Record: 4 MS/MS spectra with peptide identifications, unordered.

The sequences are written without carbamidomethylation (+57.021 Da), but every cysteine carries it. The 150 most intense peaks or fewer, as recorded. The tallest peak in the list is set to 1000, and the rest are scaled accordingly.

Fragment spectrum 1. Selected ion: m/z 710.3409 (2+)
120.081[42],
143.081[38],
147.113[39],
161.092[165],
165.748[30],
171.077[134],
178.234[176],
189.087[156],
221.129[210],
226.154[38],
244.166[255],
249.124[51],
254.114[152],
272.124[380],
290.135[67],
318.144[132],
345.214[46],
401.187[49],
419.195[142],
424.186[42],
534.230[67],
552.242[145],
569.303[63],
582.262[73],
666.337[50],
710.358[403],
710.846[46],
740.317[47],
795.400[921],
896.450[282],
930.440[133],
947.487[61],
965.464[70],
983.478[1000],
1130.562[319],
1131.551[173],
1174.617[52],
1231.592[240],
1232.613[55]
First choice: TSTFSTPEHSTPK - 99%
Modifications: none
Precursor error: -0.4 ppm
Bonds covered: 9 of 12
Order not fixed by the main ion series: T1-S2, P7-E8, H9-S10
Identified fragments: immonium F 120.081, y1 147.113, a2 161.092, b2-18 171.077, b2 189.087, int. TF-28 221.129, y2-18 226.154, y2 244.166, int. TF 249.124, b3-18 272.124, b3 290.135, y3 345.214, b4-18 419.195, int. PEHST 552.242, y5 569.303, y7 795.400, y8 896.450, y9-18 965.464, y9 983.478, y11 1231.592

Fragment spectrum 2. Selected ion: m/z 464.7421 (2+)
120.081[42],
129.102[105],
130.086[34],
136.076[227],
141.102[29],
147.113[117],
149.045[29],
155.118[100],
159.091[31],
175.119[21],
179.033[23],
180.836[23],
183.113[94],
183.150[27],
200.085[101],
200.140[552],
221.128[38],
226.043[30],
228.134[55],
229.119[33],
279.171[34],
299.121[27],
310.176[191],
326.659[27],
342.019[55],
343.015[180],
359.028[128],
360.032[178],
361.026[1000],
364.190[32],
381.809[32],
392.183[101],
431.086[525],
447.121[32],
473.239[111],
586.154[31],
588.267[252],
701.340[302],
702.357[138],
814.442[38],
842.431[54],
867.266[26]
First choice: NIIDYYK - 99%
Modifications: none
Precursor error: -0.6 ppm
Bonds covered: 6 of 6
Order not fixed by the main ion series: none
Identified fragments: y1-18 129.102, y1-17 130.086, immonium Y 136.076, y1 147.113, a2 200.140, b2 228.134, y2 310.176, int. IDY 392.183, y3 473.239, y4 588.267, y6 814.442

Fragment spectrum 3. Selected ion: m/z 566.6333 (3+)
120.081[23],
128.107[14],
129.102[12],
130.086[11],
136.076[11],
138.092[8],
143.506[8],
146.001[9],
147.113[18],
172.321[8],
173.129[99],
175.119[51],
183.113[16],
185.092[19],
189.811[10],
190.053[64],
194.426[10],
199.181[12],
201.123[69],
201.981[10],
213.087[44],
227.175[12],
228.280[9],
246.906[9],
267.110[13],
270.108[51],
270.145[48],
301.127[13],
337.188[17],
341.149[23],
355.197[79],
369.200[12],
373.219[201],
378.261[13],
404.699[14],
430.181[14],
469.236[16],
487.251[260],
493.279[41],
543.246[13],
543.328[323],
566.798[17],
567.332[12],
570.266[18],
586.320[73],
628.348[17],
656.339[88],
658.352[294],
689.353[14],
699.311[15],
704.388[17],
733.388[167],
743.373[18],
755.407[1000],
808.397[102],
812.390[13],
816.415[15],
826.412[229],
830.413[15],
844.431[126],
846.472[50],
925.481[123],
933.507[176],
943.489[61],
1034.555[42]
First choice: LIEHYSTVPDGLPTR - 99%
Modifications: none
Precursor error: -0.2 ppm
Bonds covered: 10 of 14
Order not fixed by the main ion series: E3-H4, G11-L12, P13-T14
Identified fragments: immonium Y 136.076, int. TV-28 173.129, y1 175.119, int. TV-18 183.113, int. PD-28 185.092, a2 199.181, int. TV 201.123, int. PD 213.087, b2 227.175, int. EH 267.110, int. PDG 270.108, y7-18^2+ 369.200, y3 373.219, b4 493.279, y5 543.328, a5 628.348, b5 656.339, y6 658.352, b6 743.373, y7 755.407, b7-18 826.412, b7 844.431, b8-18 925.481, b8 943.489

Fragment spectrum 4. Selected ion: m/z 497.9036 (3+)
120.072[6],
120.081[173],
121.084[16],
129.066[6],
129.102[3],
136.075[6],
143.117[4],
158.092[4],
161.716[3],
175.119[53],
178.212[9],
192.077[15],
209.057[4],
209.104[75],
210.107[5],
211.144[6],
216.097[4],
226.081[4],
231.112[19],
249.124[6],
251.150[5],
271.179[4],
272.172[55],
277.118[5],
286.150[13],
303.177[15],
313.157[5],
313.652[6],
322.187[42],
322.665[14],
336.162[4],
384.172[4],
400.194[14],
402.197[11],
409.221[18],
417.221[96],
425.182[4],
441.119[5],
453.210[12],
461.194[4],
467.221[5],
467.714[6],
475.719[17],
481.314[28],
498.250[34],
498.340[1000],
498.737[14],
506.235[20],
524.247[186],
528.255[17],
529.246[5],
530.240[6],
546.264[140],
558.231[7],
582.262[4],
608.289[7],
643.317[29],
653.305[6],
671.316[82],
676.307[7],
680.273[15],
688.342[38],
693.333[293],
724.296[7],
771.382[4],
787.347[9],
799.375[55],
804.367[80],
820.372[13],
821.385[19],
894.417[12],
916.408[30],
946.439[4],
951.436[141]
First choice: AHISDFQFENQR - 99%
Modifications: none
Precursor error: -0.8 ppm
Bonds covered: 10 of 11
Order not fixed by the main ion series: A1-H2
Identified fragments: immonium F 120.081, immonium F isotope 121.084, y1-17 158.092, y1 175.119, b2 209.104, b2 isotope 210.107, int. FE-28 249.124, int. HI 251.150, int. FE 277.118, y2-17 286.150, y2 303.177, b3 322.187, b6^2+ 336.162, b7^2+ 400.194, y6-18^2+ 402.197, b4 409.221, y3 417.221, int. HISD 453.210, b5-18 506.235, b5 524.247, y4-18 528.255, y4 546.264, a6 643.317, b6-18 653.305, b6 671.316, y5-17 676.307, y5 693.333, a7 771.382, b7 799.375, y6-17 804.367, y6 821.385, b8 946.439, y7-17 951.436

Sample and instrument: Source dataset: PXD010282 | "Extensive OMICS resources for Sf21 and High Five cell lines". Species in the dataset: Spodoptera frugiperda and Trichoplusia ni. Peptides were generated by digestion with trypsin. Fragment m/z values are singly charged equivalents where a charge could be assigned, and as recorded otherwise.